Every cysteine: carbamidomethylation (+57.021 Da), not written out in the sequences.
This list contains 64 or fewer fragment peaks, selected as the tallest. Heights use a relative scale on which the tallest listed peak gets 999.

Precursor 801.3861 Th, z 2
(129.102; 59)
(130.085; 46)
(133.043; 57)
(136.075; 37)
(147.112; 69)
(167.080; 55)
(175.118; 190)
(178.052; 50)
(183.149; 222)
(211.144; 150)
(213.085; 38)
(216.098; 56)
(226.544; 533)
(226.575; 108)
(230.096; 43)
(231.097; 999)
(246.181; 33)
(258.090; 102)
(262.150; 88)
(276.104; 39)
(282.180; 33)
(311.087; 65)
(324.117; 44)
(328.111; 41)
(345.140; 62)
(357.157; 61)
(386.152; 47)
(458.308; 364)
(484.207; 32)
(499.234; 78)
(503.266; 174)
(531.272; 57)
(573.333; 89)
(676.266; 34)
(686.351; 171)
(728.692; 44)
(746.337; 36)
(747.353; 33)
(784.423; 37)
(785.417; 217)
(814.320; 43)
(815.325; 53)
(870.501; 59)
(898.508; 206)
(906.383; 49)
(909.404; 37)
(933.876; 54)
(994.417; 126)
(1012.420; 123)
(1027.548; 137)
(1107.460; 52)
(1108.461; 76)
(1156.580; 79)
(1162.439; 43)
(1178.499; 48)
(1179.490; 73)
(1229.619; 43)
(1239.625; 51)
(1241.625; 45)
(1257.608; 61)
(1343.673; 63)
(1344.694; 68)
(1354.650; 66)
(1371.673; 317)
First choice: VRDSIDVIEETNPD
Confidence: 0.99
Alternative assignments: n/a
Elemental formula: C66H108N18O28 | Cleavages seen: 7 of 13 | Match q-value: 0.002 | Source protein: Uncharacterized protein (Ferpe_1990, H9UEU5) | Protein's organism: Fervidobacterium pennivorans | Measured neutral mass: 1600.758 Da | Peptide ends: one end was not made by the enzyme | Order not fixed by the main ion series: V1-D6, P13-D14
Marked peaks: 231.097 y2+, 1371.673 b12+, 785.417 b7+, 898.508 b8+, 686.351 b6+, 1027.548 b9+, 1156.580 b10+, 1354.650 b12-NH3+, 1343.673 a12+, 345.140 y3+, 1257.608 b11+, 870.501 a8+, 1239.625 b11-H2O+, 328.111 y3-NH3+, 213.085 y2-H2O+

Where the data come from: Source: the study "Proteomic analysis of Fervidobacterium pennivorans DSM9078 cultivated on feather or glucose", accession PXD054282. Species sampled: Fervidobacterium pennivorans DSM 9078. Conditions of this sample: strain: DSM 9078; genome: CP003260. The proteins underwent trypsin digestion. Which instrument? Orbitrap Exploris 480.